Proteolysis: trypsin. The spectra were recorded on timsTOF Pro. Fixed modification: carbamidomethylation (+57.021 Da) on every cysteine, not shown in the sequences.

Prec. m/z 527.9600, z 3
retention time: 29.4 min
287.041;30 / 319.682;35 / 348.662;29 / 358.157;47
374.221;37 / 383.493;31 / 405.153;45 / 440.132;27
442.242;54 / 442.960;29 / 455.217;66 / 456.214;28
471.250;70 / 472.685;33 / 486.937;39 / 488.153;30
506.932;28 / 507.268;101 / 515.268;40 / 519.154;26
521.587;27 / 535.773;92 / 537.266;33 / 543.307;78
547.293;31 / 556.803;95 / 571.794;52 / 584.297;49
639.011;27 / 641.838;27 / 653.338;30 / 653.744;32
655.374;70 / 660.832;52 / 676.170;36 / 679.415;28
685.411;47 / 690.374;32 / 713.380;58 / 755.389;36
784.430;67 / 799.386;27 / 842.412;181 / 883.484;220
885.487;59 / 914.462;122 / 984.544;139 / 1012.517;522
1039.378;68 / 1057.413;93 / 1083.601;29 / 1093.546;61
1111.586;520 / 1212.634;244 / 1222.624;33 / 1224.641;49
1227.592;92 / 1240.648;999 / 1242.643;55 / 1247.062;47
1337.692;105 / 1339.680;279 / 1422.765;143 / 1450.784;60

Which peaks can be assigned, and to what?
655.374,b6
784.430,b7
883.484,b8
442.242,b8^2
1012.517,b9
1111.586,b10
1240.648,b11
1337.692,b12
1450.784,b13
547.293,b10-18^2
1222.624,b11-18
1083.601,a10
455.217,int. EVEP
471.250,int. IEVE
713.380,int. PHHIEV

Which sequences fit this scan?
VAPHHIEVEVEPIL [good, 90%]

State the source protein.
Glucosidase 2 subunit beta (AM588_10009735, A0A0W8DTZ5), residues 510 to 523; it is shared, with other genes numbering 5.

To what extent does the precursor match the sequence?
Against the calculated m/z of 527.9594, the error is +1.2 ppm.

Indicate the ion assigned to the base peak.
It is b11 at m/z 1240.648: the first 11 residues (VAPHHIEVEVE), charge 1+.

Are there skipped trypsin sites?
Missed cleavages: none.